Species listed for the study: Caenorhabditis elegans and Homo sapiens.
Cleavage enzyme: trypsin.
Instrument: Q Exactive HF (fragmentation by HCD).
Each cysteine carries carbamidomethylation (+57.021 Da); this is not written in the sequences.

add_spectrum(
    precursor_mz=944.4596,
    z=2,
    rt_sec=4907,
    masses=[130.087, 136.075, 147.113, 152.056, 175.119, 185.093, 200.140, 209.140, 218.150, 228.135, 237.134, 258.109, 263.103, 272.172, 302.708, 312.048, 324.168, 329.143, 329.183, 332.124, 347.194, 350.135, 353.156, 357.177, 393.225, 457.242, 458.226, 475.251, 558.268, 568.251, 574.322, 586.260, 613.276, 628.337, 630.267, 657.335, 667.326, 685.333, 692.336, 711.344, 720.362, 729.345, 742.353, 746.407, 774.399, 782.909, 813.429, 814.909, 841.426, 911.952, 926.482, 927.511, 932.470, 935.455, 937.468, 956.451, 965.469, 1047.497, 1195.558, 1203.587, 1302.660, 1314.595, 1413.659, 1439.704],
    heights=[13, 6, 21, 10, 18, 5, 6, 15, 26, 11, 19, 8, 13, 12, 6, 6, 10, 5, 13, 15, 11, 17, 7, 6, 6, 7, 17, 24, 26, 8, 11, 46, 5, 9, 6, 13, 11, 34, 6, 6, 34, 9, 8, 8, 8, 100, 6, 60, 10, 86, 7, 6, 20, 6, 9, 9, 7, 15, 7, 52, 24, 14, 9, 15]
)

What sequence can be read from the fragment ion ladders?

A neutral mass of 1886.905 Da follows from the precursor at m/z 944.4596 with charge 2+.

The y-ion series, read from the C-terminus, with a start of 19.018 (water plus a proton):
y1 147.113: +128.095 = K
y2 218.150: +71.037 = A
y3 347.194: +129.044 = E
y4 475.251: +128.057 = Q
y5 574.322: +99.071 = V
y7 746.407: +172.085 = a gap consistent with A + T
y? 932.470: +186.063 = a gap consistent with W, or A + D, or E + G
y? 1047.497: +115.027 = D
y? 1203.587: +156.090 = a gap consistent with R, or G + V
y? 1302.660: +99.073 = V
y? 1439.704: +137.044 = H
Final y -> MH+: 448.21 = a gap (residues unknown)

b ladder from the N-terminus, baseline proton = 1.007:
b2 263.103: +262.096 = a gap consistent with D + F, or M + M
b3 350.135: +87.032 = S
b5 586.260: +236.125 = a gap consistent with H + V
b6 685.333: +99.073 = V
b7 742.353: +57.020 = G
b8 841.426: +99.073 = V
b9 956.451: +115.025 = D
b? 1314.595: +358.144 = a gap (residues unknown)
b? 1413.659: +99.064 = V

Joining the ladders at b 350.135 and y 1439.704: 99.08 = V

So far the sequence reads [gap 262.096]SVHVGVD[gap 186.063][gap 172.085]VQEAK, with masses in place of the unread parts.

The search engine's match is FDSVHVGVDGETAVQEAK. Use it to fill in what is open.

262.096 = FD (calculated 262.095)
186.063 = GE (calculated 186.064)
172.085 = TA (calculated 172.085)
Peptide mass: 1886.901 Da (calculated).

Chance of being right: 99%
Marked peaks:
130.087  y1-NH3
147.113  y1
200.140  y2-H2O
209.140  int. VH-CO
218.150  y2
228.135  int. VQ
237.134  int. VH
258.109  int. QE
263.103  b2
324.168  int. SVH
329.143  int. QEA
329.183  y3-H2O
332.124  b3-H2O
347.194  y3
350.135  b3
357.177  int. VQE
393.225  int. VHVG
457.242  y4-H2O
458.226  y4-NH3
475.251  y4
558.268  a5
568.251  b5-H2O
574.322  y5
586.260  b5
613.276  b12-H2O++
628.337  y6-NH3
657.335  a6
667.326  b6-H2O
685.333  b6
720.362  y14++
742.353  b7
746.407  y7
813.429  a8
841.426  b8
932.470  y9
935.455  precursor-H2O++
956.451  b9
1047.497  y10
1203.587  y12
1302.660  y13
1314.595  b13
1413.659  b14
1439.704  y14